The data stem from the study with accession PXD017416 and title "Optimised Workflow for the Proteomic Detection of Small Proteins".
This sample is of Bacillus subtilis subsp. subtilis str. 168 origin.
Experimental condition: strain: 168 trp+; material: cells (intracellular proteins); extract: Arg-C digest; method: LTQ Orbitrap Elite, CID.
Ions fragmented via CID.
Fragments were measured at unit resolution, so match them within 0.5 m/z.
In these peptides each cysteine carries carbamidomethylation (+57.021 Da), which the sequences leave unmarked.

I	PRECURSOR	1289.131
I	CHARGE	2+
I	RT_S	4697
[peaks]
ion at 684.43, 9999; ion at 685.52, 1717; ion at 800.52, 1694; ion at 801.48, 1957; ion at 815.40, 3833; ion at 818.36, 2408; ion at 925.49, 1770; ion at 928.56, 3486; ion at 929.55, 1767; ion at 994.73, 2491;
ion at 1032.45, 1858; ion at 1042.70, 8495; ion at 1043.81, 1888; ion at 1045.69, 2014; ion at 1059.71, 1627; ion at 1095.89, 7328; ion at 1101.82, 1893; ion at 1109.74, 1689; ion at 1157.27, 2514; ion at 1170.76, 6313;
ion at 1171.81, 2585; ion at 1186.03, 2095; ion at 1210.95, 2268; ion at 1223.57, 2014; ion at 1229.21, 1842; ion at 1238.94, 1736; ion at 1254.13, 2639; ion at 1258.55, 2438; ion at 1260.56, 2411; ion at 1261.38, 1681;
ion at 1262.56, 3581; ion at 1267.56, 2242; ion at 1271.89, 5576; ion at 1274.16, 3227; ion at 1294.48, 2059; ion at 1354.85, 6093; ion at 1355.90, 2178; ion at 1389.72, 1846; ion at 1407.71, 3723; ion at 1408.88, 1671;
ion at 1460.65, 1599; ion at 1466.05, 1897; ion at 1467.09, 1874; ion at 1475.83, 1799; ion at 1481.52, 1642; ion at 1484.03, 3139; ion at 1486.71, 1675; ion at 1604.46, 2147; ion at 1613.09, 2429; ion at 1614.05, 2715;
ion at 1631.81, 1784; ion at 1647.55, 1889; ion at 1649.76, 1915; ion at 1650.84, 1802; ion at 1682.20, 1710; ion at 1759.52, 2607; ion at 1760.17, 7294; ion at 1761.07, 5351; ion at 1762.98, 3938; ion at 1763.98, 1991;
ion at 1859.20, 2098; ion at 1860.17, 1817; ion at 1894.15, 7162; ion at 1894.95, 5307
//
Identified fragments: 684.43 y6, 685.52 y6 iso1, 800.52 b8-H2O, 801.48 b8-NH3, 815.40 y7, 818.36 b8, 928.56 y8, 929.55 y8 iso1, 994.73 y17++, 1042.70 y9, 1043.81 y9 iso1, 1045.69 b19++, 1095.89 y19++, 1170.76 y10, 1171.81 y10 iso1, 1223.57 b11, 1238.94 y22++, 1294.48 b12, 1354.85 y12, 1355.90 y12 iso1, 1389.72 b13-H2O, 1407.71 b13, 1408.88 b13 iso1, 1484.03 y13, 1613.09 y14, 1614.05 y14 iso1, 1631.81 b15-H2O, 1649.76 b15, 1650.84 b15 iso1, 1760.17 y15, 1761.07 y15 iso1, 1762.98 b16, 1763.98 b16 iso1, 1859.20 y16, 1860.17 y16 iso1, 1894.15 b17
Peptide: TGNDAMEVFEQ[+0.9840]ALKNIMPVLEVK
Estimated confidence: 99%
Modified residues: deamidation on Q11
Chemical formula: C113H185N27O37S2
Monoisotopic mass: 2576.2866 Da
Intensity explained: 65%
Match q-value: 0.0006
Source protein: Small ribosomal subunit protein uS7 (rpsG, P21469)
Location: 54-76
Species: Bacillus subtilis
Measured neutral mass: 2576.247 Da
Residues whose order the peaks leave open: G2-D4, A5-M6, P18-V19, L20-K23